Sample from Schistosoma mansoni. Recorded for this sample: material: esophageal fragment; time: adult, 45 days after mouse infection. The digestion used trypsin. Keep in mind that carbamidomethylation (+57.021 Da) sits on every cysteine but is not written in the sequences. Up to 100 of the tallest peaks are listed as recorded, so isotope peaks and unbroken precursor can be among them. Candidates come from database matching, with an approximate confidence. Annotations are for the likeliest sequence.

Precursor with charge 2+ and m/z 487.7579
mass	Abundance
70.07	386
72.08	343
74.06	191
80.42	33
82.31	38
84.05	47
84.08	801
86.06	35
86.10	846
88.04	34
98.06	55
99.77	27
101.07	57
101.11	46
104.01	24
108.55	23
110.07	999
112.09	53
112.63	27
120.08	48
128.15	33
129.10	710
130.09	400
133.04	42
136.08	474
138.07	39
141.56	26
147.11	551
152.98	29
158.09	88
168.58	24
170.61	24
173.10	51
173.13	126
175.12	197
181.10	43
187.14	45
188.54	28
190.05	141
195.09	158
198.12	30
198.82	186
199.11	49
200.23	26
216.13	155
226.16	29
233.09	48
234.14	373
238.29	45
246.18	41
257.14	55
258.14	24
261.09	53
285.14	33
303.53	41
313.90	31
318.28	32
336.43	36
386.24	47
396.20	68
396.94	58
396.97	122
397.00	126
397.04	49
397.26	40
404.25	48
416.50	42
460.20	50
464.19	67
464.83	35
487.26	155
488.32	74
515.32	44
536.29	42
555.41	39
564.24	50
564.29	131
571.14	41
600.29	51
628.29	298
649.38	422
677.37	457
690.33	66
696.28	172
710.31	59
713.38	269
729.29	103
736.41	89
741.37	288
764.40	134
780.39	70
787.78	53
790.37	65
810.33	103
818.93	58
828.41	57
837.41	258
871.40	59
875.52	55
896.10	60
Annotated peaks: 147.11 y(1)+ | 234.14 y(2)+ | 515.32 y(5)+ | 190.05 b(1)+ | 460.20 b(3)+ | 628.29 b(5)+ | 741.37 b(6)+ | 828.41 b(7)+ | 129.10 y(1)-H2O+ | 130.09 y(1)-NH3+ | 216.13 y(2)-H2O+ | 396.20 b(3)-CH4SO+ | 564.29 b(5)-CH4SO+ | 677.37 b(6)-CH4SO+ | 764.40 b(7)-CH4SO+ | 600.29 a(5)+ | 713.38 a(6)+ | 70.07 imm P | 84.08 imm K-NH3 | 86.10 imm L/I | 101.11 imm K | 112.09 imm R-NH3
Proposed peptides:
#1 (+42.01)-M(+15.99)NRPAISK - high, 99%
Modifications: acetylation on the N-terminus and oxidation on M1; Theoretical neutral mass: 973.5015 Da; Share of listed intensity explained: 48%; Bond coverage: 5 of 7; Species: Schistosoma mansoni; Precursor neutral mass: 973.501 Da